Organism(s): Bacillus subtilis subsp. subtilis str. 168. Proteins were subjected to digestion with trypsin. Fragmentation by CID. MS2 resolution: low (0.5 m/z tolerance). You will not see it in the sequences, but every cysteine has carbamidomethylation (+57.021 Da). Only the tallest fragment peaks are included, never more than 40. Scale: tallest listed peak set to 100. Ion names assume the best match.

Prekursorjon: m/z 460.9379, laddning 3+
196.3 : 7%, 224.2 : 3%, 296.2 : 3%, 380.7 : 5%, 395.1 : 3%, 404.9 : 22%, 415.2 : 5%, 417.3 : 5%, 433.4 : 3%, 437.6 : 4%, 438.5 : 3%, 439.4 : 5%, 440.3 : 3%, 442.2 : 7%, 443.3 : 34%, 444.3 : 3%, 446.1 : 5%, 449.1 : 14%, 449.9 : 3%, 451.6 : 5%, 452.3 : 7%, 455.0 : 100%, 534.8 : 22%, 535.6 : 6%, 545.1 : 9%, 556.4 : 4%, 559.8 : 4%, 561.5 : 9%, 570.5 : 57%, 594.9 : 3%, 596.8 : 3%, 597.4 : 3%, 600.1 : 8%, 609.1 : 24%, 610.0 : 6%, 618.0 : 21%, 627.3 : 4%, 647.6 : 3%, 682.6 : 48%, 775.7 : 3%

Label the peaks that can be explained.
224.2 b2-H2O, 296.2 b3-NH3, 404.9 y6++, 442.2 b4-H2O, 443.3 b4-NH3, 444.3 b4-NH3 isotope, 455.0 precursor-H2O+++, 534.8 y8++, 561.5 y9-H2O++, 570.5 y9++, 609.1 b10-H2O++, 618.0 b10++ or y10-H2O++

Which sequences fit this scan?
QLAFLYRLTQK
Match probability: 99%

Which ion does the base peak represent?
m/z 455.0 = precursor-H2O+++; the whole peptide after loss of water.

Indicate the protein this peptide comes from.
UPF0637 protein YktB (yktB, Q45498), residues 198 to 208.

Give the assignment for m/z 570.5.
The peak at m/z 570.5 comes from y9++, that is, the last 9 residues (AFLYRLTQK), charge 2+.

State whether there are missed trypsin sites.
Cleavage was missed after R7, for a total of 1.